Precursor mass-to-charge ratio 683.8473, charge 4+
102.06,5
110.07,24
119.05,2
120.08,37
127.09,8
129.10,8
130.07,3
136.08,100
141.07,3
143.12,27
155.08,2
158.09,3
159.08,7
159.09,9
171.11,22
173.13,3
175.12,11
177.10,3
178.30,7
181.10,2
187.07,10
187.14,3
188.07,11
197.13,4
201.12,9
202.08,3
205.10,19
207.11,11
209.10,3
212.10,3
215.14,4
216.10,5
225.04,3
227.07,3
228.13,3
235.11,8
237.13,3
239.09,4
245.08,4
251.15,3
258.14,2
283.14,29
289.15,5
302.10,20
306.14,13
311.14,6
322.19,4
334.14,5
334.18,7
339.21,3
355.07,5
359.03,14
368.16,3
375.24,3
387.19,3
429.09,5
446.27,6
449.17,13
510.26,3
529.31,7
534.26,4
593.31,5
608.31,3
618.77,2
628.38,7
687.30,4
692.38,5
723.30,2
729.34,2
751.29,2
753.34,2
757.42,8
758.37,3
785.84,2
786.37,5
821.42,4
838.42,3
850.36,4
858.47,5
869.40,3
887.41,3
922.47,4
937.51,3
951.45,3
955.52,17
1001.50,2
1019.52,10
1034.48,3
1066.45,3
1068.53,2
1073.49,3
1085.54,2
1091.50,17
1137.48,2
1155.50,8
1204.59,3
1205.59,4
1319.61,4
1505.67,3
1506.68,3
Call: LAHK[+43.0058]DFTATGVITNSNPTEVM[+15.9949]ATVR (35%) or [+43.0058]-LAHKDFTATGVITNSNPTEVM[+15.9949]ATVR (5%)
Assigned peaks (first sequence): y1 = 175.12, y3 = 375.24, y4 = 446.27, y5 = 593.31, y6 = 692.38, y7 = 821.42, y8 = 922.47, y9 = 1019.52, y9^2+ = 510.26, b3 = 322.19, b5 = 608.31, b10 = 1085.54, y1-NH3 = 158.09, y5-CH4SO = 529.31, y6-CH4SO = 628.38, y7-CH4SO = 757.42, y8-CH4SO = 858.47, y9-CH4SO = 955.52, y9-H2O = 1001.50, b7-H2O = 838.42, E immonium = 102.06, H immonium = 110.07, F immonium = 120.08

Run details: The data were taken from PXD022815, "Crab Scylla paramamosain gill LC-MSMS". Sample species: Scylla paramamosain. Protease for the digest: trypsin. Instrument: Orbitrap Fusion Lumos; fragmentation: HCD.